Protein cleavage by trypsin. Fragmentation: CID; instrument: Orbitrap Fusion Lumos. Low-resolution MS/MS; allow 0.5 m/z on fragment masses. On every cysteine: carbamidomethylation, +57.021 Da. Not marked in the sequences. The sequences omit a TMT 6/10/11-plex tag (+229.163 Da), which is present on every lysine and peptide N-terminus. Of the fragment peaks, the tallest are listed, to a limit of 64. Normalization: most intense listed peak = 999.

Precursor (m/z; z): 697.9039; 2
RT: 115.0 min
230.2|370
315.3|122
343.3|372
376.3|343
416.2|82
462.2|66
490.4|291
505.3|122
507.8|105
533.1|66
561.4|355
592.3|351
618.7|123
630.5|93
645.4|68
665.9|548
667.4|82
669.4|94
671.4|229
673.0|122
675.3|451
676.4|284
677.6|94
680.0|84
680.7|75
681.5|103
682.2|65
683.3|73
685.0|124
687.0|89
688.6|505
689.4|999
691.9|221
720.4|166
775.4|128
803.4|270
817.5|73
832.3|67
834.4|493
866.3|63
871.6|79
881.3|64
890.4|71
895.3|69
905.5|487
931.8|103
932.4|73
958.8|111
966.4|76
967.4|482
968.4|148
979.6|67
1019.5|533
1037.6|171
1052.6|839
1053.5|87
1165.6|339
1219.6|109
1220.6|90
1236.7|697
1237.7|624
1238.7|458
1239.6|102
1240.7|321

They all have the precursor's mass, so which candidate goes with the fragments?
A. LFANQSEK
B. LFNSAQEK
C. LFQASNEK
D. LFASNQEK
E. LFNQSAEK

A
Tally of matched b and y ions: 14 for A, 9 for B, 10 for C, 10 for D and 8 for E.

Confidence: very strong, 99%
Ions assigned:
315.3 a1
343.3 b1
376.3 y1
462.2 a2
490.4 b2
505.3 y2
561.4 b3
592.3 y3
675.3 b4
688.6 prec-18(2+)
720.4 y4
803.4 b5
817.5 y5-17
834.4 y5
890.4 b6
905.5 y6
1019.5 b7
1052.6 y7
1053.5 y7+i